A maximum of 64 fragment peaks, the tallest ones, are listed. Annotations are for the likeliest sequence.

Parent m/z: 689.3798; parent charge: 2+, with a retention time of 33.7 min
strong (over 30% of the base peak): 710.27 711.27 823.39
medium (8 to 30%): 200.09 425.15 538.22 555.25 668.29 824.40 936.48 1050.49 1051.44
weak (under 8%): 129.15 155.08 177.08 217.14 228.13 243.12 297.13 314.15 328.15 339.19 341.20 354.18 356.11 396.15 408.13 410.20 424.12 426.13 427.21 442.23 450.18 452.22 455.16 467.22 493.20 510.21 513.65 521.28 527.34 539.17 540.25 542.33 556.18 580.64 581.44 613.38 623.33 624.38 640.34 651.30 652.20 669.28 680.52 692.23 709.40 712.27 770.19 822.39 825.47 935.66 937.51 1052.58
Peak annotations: {"y1": 155.08, "y3": 297.13, "y4": 354.18, "y5": 455.16, "y6": 542.33, "y7": 613.38, "y8": 710.27, "y9": 823.39, "y10": 936.48, "y11": 1050.49, "b3": 200.09, "b4": 328.15, "b5": 442.23, "b6": 555.25, "b7": 668.29, "y8-H2O": 692.23, "b5-H2O": 424.12, "b5-NH3": 425.15, "b6-NH3": 538.22, "b7-NH3": 651.30, "a7": 640.34, "b5-NH3 13C": 426.13, "b6-NH3 13C": 539.17, "b6 13C": 556.18, "b7-NH3 13C": 652.20, "b7 13C": 669.28, "y8 13C": 711.27, "y9 13C": 824.40, "y10 13C": 937.51, "y11 13C": 1051.44}
Candidate: GAAQNIIPASTGAAK(+8), probability 99%
PTMs: a heavy SILAC label on K15 | Error: -3.8 ppm | Explained intensity: 77%

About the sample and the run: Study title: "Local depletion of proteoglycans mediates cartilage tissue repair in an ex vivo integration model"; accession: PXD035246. The sample was sourced from Sus scrofa domesticus. Sample conditions: material: articular cartilage explant; medium: SILAC DMEM with 10% dialyzed FBS, heavy arginine and lysine. Digestion enzyme: trypsin. Measured on Orbitrap Fusion Lumos (HCD). MS2 resolution: low (0.5 m/z tolerance).